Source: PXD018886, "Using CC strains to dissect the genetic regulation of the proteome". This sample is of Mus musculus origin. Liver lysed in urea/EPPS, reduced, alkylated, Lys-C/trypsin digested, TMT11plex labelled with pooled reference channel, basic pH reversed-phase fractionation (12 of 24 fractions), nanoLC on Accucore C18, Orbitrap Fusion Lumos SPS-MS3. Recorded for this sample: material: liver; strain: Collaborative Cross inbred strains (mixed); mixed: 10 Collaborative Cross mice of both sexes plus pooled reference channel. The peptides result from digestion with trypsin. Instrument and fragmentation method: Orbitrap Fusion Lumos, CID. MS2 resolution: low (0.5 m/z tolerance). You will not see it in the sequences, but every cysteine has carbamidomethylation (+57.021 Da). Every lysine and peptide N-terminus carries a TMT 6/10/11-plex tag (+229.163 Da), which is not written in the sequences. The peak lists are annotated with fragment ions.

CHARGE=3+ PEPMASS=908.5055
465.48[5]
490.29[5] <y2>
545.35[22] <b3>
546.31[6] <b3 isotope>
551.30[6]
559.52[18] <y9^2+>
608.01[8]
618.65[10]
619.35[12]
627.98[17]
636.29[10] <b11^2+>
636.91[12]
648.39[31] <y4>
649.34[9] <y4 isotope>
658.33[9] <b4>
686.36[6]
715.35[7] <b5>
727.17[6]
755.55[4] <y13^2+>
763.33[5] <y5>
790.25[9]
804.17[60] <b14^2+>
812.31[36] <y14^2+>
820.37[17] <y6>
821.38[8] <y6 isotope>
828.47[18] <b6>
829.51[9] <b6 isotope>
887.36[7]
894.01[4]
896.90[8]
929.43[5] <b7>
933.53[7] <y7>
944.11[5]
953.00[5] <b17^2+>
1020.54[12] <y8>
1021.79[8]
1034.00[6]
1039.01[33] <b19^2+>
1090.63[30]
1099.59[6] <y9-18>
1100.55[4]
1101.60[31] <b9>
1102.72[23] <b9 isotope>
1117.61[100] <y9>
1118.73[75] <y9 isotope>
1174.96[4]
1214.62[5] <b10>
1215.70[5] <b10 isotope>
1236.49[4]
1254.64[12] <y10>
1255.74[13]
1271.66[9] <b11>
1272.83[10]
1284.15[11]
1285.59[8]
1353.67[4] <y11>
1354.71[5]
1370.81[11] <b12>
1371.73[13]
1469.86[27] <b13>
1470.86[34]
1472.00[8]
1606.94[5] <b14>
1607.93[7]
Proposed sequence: TVDLGLTGDLGVVHPSLGDSANK 99%
Chemical formula: C113[13C]8H201N29[15N]2O39
Theoretical neutral mass: 2722.4907 Da
Mass error: +1.5 ppm
Intensity explained: 70%
Cleavages seen: 17 of 22
Protein match: Complex I assembly factor ACAD9, mitochondrial (Acad9, Q8JZN5)
Location: 482-504
Protein's organism: Mus musculus
Neutral mass: 2722.495 Da